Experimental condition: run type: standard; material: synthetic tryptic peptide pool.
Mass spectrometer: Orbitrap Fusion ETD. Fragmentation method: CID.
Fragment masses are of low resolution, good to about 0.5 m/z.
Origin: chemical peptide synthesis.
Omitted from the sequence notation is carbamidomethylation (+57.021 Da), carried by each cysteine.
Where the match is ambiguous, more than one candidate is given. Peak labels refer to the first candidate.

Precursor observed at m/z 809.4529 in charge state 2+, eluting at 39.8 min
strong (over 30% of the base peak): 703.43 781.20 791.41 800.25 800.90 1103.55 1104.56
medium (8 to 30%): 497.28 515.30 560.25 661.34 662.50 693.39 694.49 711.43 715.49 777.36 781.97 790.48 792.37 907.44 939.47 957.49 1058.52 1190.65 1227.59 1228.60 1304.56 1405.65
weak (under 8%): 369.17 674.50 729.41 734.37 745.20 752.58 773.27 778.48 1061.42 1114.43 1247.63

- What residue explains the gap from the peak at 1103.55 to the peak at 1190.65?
  The gap comes to 87.10. The residue that fits is serine (S), residue mass 87.03.

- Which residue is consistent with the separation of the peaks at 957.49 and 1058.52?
  The peaks are 101.03 apart, matching threonine (T) with residue mass 101.05.

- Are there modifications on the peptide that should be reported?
  Nope.

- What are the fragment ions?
  y5 = 560.25 | y6 = 661.34 | y8 = 907.44 | y10 = 1103.55 | y11 = 1190.65 | y12 = 1247.63 | y13 = 1304.56 | y14 = 1405.65 | y14(2+) = 703.43 | b6 = 515.30 | b8 = 711.43 | b10 = 957.49 | b11 = 1058.52 | y14-H2O(2+) = 694.49 | b6-H2O = 497.28 | b8-H2O = 693.39 | b10-H2O = 939.47 | parent-H2O(2+) = 800.25 | y6 isotope = 662.50 | y10 isotope = 1104.56

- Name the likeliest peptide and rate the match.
  LVTGGSPVVFTGNLTR (prob. 99%)